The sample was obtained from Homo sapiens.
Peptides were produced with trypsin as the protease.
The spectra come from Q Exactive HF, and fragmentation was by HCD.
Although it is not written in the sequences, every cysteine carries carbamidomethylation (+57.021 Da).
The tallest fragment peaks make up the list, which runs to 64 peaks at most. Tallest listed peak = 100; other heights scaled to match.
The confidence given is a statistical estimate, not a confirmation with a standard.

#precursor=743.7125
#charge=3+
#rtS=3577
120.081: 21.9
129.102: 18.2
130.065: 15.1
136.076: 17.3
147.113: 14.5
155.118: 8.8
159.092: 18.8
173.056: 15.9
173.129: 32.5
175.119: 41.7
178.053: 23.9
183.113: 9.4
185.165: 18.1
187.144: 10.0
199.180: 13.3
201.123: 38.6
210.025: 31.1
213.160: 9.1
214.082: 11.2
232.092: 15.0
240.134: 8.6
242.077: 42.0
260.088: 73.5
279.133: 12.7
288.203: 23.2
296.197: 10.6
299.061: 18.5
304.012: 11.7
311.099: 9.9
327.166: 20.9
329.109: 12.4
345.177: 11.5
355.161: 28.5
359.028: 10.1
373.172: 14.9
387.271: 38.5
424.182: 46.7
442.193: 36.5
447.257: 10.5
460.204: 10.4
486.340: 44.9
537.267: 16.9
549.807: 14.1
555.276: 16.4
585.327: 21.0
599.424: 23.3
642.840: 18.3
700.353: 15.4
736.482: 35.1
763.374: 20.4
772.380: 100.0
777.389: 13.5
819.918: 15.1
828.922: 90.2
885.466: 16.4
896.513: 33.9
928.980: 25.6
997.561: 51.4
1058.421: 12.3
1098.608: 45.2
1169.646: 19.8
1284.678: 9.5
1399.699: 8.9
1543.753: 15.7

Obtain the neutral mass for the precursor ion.
2228.116 Da, the result of (m/z minus 1.00728) times 3.

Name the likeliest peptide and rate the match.
DGSISILGSDDATTCHIVVLR (0.99)

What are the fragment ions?
772.380 -> y14++ | 828.922 -> y15++ | 260.088 -> b3+ | 997.561 -> y8+ | 1098.608 -> y9+ | 486.340 -> y4+ | 242.077 -> b3-H2O+ | 175.119 -> y1+ | 201.123 -> internal SI | 387.271 -> y3+ | 442.193 -> b5-H2O+ | 736.482 -> y6+ | 896.513 -> y7+ | 173.129 -> internal SI-CO | 355.161 -> b4-H2O+ | 928.980 -> y17++ | 599.424 -> y5+ | 288.203 -> y2+ | 585.327 -> y10++ | 763.374 -> y14-H2O++ | 1169.646 -> y10+ | 642.840 -> y11++ | 185.165 -> internal IV-CO | 555.276 -> b6-H2O+ | 885.466 -> y16++ | 173.056 -> b2+ | 1543.753 -> y14+ | 700.353 -> y12++ | 819.918 -> y15-H2O++ | 232.092 -> a3+ | 373.172 -> b4+ | 549.807 -> y9++ | 345.177 -> a4+ | 460.204 -> b5+ | 1284.678 -> y11+ | 183.113 -> internal SI-H2O | 213.160 -> internal IV | 1399.699 -> y12+

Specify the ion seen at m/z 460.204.
m/z 460.204 is b5+: the first 5 residues (DGSIS), charge 1+.